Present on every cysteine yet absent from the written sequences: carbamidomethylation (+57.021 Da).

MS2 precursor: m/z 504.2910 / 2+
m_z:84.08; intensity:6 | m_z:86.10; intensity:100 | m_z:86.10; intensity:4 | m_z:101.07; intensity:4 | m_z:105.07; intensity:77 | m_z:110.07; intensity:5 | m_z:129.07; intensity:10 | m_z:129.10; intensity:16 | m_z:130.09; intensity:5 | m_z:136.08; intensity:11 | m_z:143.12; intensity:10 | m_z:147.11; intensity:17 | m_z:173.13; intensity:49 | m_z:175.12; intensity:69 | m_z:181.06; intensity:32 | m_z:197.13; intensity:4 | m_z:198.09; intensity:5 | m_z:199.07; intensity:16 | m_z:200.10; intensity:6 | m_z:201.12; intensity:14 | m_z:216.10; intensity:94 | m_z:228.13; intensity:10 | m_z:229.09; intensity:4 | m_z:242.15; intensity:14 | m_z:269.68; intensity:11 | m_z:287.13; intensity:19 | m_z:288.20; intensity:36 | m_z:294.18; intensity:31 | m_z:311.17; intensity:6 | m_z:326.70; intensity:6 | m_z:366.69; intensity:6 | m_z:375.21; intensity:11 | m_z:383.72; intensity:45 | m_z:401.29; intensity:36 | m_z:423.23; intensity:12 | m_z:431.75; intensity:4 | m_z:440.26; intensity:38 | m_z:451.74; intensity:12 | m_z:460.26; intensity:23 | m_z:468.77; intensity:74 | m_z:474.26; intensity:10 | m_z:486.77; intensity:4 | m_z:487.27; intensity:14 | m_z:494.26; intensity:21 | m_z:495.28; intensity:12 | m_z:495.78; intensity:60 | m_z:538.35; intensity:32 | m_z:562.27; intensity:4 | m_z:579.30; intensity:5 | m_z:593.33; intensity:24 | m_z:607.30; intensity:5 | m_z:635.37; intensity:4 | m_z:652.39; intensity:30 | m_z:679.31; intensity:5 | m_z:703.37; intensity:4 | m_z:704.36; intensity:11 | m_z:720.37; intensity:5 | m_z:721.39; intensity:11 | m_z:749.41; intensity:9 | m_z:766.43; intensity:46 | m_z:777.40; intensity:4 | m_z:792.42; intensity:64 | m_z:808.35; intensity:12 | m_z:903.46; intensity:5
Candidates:
1. AGLNNHLIR, probability 99%
Modifications: none | Intensity explained: 52% | Bonds covered: 8 of 8 | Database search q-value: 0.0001 | Organism: Psylliodes chrysocephalus | Precursor neutral mass: 1006.567 Da | Stretches of unproven order: none
Identified fragments: 86.10: imm L/I; 101.07: a2; 110.07: imm H; 129.07: b2; 175.12: y1; 228.13: int(LN); 229.09: int(NN); 242.15: b3; 269.68: y4++; 288.20: y2; 326.70: y5++; 375.21: y6-NH3++; 383.72: y6++; 401.29: y3; 431.75: y7-NH3++; 440.26: y7++; 460.26: y8-NH3++; 468.77: y8++; 495.28: p-H2O++; 495.78: p-NH3++; 538.35: y4; 579.30: a6; 607.30: b6; 635.37: y5-NH3; 652.39: y5; 720.37: b7; 749.41: y6-NH3; 766.43: y6

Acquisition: The sample under study is from Psylliodes chrysocephalus. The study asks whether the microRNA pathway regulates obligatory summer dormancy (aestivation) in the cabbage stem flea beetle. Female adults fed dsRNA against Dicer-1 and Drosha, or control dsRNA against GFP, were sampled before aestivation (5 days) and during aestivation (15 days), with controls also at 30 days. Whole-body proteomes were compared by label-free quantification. Experimental condition: material: whole body, adult females (pool of 4). Proteins were cut into peptides with trypsin. These are HCD spectra acquired on Q Exactive.